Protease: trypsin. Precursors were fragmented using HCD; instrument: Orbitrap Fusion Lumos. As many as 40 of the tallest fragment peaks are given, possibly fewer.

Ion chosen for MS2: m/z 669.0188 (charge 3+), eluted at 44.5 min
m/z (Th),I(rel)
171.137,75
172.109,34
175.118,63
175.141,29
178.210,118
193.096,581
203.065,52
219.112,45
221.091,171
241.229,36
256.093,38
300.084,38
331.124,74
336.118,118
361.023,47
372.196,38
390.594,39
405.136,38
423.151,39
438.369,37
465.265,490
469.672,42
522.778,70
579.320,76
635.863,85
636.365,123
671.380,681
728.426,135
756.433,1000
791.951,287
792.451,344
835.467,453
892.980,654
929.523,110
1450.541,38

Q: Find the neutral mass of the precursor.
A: The neutral mass is 2004.035 Da, from (m/z − 1.00728) × 3.

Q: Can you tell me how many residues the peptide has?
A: It contains 20 residues.

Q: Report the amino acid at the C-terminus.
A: It is arginine (R).

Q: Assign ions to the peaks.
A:
y1 +R 175.118
y9 929.523
y9(2+) 465.265
y10(2+) +D 522.778
y11(2+) +I 579.320
y12(2+) +L 635.863
y13(2+) +A 671.380
y15(2+) +GI 756.433
y16(2+) +A 791.951
y17(2+) +S 835.467
y18(2+) +D 892.980
b2 +GY 221.091
b3 +D 336.118
b4 +S 423.151
b4-H2O 405.136
a2 193.096
internal DS 203.065
internal DSAG 331.124
y12(2+) isotope 636.365
y16(2+) isotope 792.451

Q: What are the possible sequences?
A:
1) GYDSAGIALIDGNGGLTVRR - 0.99

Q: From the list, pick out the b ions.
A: b2, b3 and b4.

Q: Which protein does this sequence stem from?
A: Glutamine--fructose-6-phosphate aminotransferase [isomerizing] (glmS, O68956), residues 28 to 47.

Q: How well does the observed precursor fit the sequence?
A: A theoretical m/z of 669.0202 puts the error at -2.1 ppm.

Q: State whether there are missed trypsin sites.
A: 1, C-terminal to R19.